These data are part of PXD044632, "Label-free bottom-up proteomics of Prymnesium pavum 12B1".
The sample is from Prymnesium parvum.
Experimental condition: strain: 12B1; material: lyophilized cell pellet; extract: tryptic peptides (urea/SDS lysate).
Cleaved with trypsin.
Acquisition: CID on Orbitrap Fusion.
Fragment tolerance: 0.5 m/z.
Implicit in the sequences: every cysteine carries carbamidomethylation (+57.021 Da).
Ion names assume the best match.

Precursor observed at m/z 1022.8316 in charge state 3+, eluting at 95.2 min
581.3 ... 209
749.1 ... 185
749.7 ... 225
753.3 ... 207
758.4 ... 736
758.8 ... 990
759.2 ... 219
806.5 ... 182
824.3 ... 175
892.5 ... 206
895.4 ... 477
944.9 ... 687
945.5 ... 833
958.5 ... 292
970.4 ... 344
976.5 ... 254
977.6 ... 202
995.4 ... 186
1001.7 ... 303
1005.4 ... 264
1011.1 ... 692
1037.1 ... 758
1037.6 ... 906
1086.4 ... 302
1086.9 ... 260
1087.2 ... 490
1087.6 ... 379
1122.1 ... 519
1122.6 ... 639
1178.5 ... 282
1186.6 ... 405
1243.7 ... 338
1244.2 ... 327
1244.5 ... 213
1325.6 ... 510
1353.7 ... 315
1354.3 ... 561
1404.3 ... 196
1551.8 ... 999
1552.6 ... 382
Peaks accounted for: 1001.7 -> y(19)(2+) | 1037.1 -> y(20)(2+) +A | 1086.4 -> y(21)(2+) +V | 1122.1 -> y(22)(2+) +A | 1243.7 -> y(24)(2+) +DQ | 1325.6 -> y(25)(2+) +Y | 1353.7 -> y(26)(2+) +G | 1404.3 -> y(27)(2+) +T | 970.4 -> y(28)(3+) +T | 581.3 -> b(6) | 824.3 -> b(8) +DQ | 895.4 -> b(9) +A | 1178.5 -> b(12) +VAL | 976.5 -> b(10)-H2O | 944.9 -> y(18)(2+) or b(20)(2+) | 977.6 -> b(10)-H2O+i
Sequences that fit:
  GTTTGYDQAVALPALQAGGDESLFAENNKK (high, 90%)
Formula: C132H208N36O48; Calculated monoisotopic mass: 3065.4942 Da; Matched intensity: 35%; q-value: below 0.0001; From protein: Uncharacterized protein (AB1Y20_017967, A0AB34JM48); Species: Prymnesium parvum; Neutral mass: 3065.473 Da; Residues the ladder does not order: G1-T2, D7-Q8, P13-K30